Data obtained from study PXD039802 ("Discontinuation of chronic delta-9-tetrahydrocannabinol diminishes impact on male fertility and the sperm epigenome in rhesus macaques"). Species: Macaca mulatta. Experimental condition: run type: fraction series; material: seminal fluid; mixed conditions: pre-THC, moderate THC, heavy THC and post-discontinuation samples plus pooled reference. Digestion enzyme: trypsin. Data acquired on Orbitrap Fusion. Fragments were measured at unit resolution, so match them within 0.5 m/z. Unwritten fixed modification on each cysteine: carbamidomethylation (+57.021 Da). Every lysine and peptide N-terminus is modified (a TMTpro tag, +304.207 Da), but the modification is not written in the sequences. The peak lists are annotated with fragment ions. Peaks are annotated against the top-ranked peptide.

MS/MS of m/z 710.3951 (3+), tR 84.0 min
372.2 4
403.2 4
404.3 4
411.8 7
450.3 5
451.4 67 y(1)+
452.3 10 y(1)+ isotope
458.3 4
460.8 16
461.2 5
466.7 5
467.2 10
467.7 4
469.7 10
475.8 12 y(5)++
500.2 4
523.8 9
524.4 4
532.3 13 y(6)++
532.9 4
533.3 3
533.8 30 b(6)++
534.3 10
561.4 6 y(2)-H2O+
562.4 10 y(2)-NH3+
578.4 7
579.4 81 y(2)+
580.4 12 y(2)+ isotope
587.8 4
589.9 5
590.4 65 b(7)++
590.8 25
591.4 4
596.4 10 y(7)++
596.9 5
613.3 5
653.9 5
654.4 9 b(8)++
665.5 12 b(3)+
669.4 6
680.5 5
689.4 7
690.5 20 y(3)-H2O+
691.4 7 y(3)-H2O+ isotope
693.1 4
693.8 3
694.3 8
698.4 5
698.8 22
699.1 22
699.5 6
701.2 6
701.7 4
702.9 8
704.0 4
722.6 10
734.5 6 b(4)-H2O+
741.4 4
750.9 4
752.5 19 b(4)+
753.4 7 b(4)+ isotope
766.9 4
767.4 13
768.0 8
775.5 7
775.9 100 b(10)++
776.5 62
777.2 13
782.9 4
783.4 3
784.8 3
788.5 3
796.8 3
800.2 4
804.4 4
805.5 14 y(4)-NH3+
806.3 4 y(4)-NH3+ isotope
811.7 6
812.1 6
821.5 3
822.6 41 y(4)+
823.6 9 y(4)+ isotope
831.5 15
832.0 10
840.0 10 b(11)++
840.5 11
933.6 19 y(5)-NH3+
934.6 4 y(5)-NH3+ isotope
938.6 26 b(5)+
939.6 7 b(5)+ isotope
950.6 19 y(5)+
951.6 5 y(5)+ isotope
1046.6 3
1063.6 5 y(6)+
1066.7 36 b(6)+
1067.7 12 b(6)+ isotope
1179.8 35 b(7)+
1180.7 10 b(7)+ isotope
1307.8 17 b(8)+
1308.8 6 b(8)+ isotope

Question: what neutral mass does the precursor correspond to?
The expression (m/z − 1.00728) × 3 evaluates to 2128.163 Da.

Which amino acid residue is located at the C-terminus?
Lysine, i.e. K.

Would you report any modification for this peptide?
Negative.

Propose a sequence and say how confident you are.
* VNFSWQIQNEQK [high, 99%]

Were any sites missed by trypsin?
Missed sites: 0.

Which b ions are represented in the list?
b3, b4, b5, b6, b7, b8, b10 and b11.

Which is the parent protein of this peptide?
Beta-galactosidase (GLB1L3, I0FGL5), residues 515 to 526 (shared; other genes: 1).

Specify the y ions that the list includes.
y1, y2, y4, y5, y6 and y7.